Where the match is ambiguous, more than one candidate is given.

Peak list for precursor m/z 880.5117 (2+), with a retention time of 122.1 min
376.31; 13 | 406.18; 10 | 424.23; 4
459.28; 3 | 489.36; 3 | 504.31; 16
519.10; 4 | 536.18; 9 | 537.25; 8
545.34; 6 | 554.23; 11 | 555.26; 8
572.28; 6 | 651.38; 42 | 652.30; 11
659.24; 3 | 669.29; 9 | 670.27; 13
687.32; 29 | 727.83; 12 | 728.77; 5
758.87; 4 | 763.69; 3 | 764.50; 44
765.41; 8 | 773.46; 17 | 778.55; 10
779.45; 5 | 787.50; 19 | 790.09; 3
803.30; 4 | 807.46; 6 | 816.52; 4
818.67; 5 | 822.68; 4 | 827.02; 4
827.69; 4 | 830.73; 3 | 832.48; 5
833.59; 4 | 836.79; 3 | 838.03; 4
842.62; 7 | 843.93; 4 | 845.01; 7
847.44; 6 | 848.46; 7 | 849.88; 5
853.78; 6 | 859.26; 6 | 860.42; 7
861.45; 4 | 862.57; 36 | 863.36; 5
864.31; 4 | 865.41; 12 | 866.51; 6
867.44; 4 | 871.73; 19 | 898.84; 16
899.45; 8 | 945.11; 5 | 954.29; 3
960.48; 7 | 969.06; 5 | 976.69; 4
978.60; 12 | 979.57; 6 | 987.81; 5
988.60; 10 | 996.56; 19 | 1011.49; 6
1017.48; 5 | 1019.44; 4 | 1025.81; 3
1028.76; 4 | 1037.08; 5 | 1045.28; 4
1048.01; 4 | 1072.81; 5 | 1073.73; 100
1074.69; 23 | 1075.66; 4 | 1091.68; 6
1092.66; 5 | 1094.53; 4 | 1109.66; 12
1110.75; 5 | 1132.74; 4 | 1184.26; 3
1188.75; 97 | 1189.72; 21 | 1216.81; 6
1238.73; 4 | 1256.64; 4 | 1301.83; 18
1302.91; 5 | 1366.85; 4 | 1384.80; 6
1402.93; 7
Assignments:
m/z 376.31: y1 +K(tmt)
m/z 504.31: y2 +Q
m/z 651.38: y3 +F
m/z 764.50: y4 +L
m/z 976.69: y6 +VI
m/z 1073.73: y7 +P
m/z 1188.75: y8 +D
m/z 1301.83: y9 +I
m/z 1402.93: y10 +T
m/z 787.50: y12^2+ +GN
m/z 459.28: b5
m/z 572.28: b6 +I
m/z 687.32: b7 +D
m/z 996.56: b10 +PVI
m/z 1109.66: b11 +L
m/z 1256.64: b12 +F
m/z 1384.80: b13 +Q
m/z 778.55: y12-H2O^2+
m/z 554.23: b6-H2O
m/z 669.29: b7-H2O
m/z 670.27: b7-NH3
m/z 865.41: b9-H2O
m/z 978.60: b10-H2O
m/z 1091.68: b11-H2O
m/z 1238.73: b12-H2O
m/z 1366.85: b13-H2O
m/z 871.73: parent-H2O^2+
m/z 652.30: y3 M+1
m/z 765.41: y4 M+1
m/z 1074.69: y7 M+1
m/z 1110.75: b11 M+1
m/z 1189.72: y8 M+1
m/z 1302.91: y9 M+1
ID: SVGNTIDPVILFQK(tmt) (confidence 99%)
Molecular formula: C78[13C]4H135N18[15N]O23
Calculated mass: 1759.0083 Da
Share of listed intensity explained: 60%
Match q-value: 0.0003
Organism: Homo sapiens
Precursor neutral mass: 1759.009 Da

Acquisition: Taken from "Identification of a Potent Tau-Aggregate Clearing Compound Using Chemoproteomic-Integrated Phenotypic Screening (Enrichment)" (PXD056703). The sample was obtained from Homo sapiens. Sample details: strain: SH-SY5Y; material: cell lysate; extract: streptavidin enrichment of probe-labelled proteins. Proteins were proteolysed with trypsin. The instrument was Orbitrap Fusion Lumos, and the fragmentation method was CID. Fragment m/z values are accurate only to about 0.5.